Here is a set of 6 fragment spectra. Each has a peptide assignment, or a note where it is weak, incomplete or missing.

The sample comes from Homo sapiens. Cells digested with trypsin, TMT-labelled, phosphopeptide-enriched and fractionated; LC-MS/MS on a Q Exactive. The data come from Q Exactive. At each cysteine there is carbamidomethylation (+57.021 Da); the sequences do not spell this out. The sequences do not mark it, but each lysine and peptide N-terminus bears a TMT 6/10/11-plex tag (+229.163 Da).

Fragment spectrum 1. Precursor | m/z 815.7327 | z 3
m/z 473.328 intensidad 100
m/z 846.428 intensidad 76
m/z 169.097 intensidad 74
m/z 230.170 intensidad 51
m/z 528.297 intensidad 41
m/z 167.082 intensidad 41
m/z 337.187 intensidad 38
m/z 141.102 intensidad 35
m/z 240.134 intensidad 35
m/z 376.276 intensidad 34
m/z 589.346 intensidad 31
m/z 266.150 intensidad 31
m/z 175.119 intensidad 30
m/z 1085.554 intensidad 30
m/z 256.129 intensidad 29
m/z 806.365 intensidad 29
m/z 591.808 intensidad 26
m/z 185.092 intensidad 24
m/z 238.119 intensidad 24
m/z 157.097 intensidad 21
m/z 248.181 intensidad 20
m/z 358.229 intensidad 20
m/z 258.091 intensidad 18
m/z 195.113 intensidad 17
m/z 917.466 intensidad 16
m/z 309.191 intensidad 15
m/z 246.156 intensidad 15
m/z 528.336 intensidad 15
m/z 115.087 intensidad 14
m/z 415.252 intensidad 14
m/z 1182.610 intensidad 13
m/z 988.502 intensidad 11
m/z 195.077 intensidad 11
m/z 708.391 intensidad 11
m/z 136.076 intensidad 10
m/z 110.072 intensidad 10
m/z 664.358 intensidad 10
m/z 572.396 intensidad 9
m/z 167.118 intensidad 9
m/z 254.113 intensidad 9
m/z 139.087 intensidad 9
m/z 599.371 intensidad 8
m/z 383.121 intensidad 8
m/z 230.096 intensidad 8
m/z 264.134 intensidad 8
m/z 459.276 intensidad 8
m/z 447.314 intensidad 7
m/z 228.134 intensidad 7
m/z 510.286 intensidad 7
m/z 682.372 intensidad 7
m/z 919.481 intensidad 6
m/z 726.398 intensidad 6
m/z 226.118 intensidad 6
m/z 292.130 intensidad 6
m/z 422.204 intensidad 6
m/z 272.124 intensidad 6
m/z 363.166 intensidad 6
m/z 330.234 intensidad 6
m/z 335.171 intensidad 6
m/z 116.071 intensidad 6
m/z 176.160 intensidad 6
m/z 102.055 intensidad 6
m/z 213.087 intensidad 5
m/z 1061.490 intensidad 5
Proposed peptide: QTS(+79.97)PTPASPSPPAAPCPFVAR
Certainty: 95%
Molecular formula: C102[13C]4H167N27[15N]O34PS
Monoisotopic mass: 2444.1762 Da
Precursor mass error: +0.0 ppm
Backbone bonds with an ion: 10 of 20
Labelled peaks:
ion	m/z
y1	175.119
intact tag	230.170
int(PAS-H2O)	238.119
int(PAA)	240.134
y2	246.156
int(SPS-H2O)	254.113
int(PAS)	256.129
int(PPA)	266.150
int(SPS)	272.124
a1	330.234
int(PPAA)	337.187
b1	358.229
b2	459.276
b3-H3PO4	528.297
y5	589.346
y11++	591.808
b5-H3PO4	726.398
b5-H2O	806.365
y7	846.428
y8	917.466
y9	988.502
b8-H2O	1061.490
y10	1085.554
y11	1182.610

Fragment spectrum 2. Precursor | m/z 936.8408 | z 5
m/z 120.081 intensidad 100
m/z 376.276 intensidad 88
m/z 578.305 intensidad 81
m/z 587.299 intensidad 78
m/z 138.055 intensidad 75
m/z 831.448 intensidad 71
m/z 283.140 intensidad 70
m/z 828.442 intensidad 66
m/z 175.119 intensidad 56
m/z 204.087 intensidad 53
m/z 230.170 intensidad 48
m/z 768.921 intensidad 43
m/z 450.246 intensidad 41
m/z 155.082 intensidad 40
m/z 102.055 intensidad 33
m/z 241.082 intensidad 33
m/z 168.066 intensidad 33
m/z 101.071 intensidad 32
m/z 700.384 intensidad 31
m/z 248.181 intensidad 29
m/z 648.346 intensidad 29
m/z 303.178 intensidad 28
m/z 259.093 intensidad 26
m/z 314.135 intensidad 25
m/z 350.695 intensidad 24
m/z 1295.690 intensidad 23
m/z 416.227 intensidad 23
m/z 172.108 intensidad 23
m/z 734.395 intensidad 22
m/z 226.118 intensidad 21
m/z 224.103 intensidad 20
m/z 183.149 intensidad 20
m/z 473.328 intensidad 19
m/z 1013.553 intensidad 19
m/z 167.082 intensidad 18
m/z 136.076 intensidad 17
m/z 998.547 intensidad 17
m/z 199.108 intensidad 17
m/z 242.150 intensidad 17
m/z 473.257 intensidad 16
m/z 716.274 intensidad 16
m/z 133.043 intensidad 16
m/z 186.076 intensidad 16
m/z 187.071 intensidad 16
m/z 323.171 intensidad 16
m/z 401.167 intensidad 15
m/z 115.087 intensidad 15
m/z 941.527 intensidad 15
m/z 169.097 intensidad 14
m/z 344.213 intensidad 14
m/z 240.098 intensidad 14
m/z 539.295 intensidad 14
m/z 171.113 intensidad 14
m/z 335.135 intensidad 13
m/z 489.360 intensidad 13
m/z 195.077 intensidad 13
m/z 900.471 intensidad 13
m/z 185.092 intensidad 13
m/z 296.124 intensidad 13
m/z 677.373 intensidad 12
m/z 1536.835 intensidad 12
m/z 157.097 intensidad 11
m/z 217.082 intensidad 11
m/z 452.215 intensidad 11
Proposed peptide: no peptide assigned

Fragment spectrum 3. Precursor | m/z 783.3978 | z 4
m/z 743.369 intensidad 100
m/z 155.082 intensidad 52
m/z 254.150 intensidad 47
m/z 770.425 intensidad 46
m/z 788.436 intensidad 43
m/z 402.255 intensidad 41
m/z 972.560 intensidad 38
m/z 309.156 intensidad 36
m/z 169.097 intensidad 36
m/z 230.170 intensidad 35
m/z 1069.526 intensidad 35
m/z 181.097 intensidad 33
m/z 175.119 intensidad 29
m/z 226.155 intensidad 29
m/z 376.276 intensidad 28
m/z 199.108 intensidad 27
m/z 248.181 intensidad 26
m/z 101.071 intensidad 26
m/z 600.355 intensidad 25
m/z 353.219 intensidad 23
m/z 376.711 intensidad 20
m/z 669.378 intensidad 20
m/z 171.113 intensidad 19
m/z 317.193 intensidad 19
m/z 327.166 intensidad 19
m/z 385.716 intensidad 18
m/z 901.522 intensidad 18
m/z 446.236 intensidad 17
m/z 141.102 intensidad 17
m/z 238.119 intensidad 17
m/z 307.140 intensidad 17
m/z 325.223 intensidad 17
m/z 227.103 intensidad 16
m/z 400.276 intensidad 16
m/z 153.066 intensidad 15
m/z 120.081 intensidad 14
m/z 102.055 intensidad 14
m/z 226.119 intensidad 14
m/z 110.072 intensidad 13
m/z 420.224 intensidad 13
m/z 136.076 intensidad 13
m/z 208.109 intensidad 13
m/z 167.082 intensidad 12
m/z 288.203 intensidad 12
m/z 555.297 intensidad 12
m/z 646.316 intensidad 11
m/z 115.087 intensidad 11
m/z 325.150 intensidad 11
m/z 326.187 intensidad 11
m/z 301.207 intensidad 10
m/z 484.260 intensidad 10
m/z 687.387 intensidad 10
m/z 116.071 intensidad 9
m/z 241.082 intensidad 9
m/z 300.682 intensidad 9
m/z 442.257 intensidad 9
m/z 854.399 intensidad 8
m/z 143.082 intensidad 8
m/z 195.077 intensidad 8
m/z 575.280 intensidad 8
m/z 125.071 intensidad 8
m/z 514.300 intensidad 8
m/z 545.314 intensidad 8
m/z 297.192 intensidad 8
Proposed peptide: no confident match

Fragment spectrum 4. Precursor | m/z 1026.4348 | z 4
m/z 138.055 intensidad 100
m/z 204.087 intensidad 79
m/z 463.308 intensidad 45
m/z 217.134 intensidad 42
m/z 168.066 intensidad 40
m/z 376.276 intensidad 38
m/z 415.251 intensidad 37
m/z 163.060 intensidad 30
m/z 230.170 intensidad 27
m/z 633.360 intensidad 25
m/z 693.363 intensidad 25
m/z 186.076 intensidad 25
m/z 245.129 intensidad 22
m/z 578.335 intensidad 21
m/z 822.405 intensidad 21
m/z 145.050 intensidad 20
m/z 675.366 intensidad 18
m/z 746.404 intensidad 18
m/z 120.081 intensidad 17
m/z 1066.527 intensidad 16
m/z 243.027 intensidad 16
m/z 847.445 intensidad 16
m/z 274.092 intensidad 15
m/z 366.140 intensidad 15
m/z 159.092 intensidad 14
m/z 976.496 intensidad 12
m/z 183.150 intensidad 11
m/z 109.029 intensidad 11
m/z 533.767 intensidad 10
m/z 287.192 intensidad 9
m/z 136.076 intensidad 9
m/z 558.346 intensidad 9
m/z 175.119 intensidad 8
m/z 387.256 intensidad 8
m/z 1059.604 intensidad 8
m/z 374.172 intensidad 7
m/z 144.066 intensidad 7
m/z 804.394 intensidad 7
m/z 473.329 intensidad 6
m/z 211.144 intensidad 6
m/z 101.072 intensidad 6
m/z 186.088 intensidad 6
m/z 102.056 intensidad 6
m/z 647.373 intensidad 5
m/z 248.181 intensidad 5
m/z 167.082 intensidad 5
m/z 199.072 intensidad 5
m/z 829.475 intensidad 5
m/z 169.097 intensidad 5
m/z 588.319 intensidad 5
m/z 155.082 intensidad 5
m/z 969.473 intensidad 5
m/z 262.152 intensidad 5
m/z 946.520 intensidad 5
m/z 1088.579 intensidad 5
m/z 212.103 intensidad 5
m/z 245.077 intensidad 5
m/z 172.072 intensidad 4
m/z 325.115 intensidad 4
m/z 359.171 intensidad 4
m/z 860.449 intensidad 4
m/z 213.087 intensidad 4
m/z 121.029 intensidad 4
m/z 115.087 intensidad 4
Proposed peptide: unassigned

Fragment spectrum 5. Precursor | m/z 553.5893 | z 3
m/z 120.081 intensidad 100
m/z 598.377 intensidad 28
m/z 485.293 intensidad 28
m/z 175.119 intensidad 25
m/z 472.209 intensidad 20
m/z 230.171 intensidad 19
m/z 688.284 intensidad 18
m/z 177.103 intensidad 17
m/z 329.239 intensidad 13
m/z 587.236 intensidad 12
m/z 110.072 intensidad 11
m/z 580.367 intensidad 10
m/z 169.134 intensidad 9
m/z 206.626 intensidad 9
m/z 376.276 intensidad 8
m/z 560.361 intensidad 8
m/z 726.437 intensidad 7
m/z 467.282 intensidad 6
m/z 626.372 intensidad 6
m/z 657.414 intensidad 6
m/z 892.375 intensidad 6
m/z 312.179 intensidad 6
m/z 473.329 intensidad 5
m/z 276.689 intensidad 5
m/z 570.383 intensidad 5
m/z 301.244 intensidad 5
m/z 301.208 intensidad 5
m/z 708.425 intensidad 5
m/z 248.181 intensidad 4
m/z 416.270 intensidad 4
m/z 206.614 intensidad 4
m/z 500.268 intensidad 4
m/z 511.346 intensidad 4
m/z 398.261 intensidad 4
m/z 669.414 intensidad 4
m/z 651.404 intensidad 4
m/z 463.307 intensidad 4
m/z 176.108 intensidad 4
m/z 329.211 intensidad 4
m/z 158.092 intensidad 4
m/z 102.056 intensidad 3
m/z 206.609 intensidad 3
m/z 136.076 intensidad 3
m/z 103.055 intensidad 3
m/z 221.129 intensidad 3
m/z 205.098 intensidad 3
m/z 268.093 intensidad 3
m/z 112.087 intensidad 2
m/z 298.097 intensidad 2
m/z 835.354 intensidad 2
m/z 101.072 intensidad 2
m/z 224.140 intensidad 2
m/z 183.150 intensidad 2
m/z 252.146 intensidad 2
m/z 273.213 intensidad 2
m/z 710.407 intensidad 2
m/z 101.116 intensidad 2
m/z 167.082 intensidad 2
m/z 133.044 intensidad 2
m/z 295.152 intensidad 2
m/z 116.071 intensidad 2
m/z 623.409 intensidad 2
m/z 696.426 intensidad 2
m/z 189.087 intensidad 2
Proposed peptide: VSS(+79.97)LAGFTDCHR
Certainty: 95%
Could also be: VS(+79.97)SLAGFTDCHR (5%)
Molecular formula: C64[13C]4H109N19[15N]O24PS
Monoisotopic mass: 1657.7486 Da
Precursor mass error: -1.6 ppm
Backbone bonds with an ion: 9 of 11
Labelled peaks (best match):
ion	m/z
imm. H	110.072
imm. R-NH3	112.087
imm. F	120.081
imm. C(cam)	133.044
y1-NH3	158.092
y1	175.119
int(GF-CO)	177.103
int(GF)	205.098
intact tag	230.171
y2-NH3	295.152
int(CH)	298.097
a1	301.244
y2	312.179
b1	329.239
b2-H2O	398.261
b2	416.270
y3	472.209
b3-H3PO4	485.293
y4	587.236
b4-H3PO4	598.377
b5-H3PO4	669.414
y5	688.284
b6-H3PO4	726.437
y6	835.354
y7	892.375

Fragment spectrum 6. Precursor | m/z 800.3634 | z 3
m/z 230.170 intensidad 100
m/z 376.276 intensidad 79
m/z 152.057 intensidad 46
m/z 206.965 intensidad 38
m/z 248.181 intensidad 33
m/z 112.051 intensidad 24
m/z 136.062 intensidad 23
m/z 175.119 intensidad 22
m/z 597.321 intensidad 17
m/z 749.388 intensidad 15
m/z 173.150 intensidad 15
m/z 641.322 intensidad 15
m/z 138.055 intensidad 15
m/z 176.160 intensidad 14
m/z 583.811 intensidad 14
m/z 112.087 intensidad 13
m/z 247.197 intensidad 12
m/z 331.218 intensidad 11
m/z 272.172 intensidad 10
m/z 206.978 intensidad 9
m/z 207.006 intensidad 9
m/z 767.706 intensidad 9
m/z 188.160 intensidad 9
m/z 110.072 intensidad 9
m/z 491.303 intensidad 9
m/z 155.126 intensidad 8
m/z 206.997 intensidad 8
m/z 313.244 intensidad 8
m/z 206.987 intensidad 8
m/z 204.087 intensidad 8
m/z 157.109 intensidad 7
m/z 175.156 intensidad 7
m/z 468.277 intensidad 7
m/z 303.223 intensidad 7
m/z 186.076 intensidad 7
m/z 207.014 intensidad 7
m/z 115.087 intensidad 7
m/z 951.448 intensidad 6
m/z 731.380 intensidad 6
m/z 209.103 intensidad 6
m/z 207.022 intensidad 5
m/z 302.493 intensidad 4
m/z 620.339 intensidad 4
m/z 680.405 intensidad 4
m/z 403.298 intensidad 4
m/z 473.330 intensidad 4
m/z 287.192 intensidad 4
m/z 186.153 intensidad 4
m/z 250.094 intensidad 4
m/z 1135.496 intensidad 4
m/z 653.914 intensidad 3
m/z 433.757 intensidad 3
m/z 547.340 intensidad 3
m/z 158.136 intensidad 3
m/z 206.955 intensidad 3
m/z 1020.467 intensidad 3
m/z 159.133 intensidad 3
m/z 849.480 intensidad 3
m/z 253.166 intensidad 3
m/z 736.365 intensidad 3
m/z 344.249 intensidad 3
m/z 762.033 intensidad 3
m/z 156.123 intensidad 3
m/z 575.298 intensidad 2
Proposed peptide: THELRQGDDS(+79.97)SDEEDK
Certainty: 85%
Could also be: THELRQGDDSS(+79.97)DEEDK (15%)
Molecular formula: C88[13C]8H154N25[15N]2O42P
Monoisotopic mass: 2398.0691 Da
Precursor mass error: -0.3 ppm
Backbone bonds with an ion: 10 of 15
Labelled peaks (best match):
ion	m/z
imm. H	110.072
imm. R-NH3	112.087
intact tag	230.170
a1	303.223
b1	331.218
y1	376.276
b5++	433.757
b2	468.277
y2	491.303
b8-NH3++	575.298
b8++	583.811
b3	597.321
b9++	641.322
y4-H2O	731.380
y4	749.388
p-H3PO4+++	767.706
b5-NH3	849.480
y6	951.448
y7-H3PO4	1020.467
y8-H3PO4	1135.496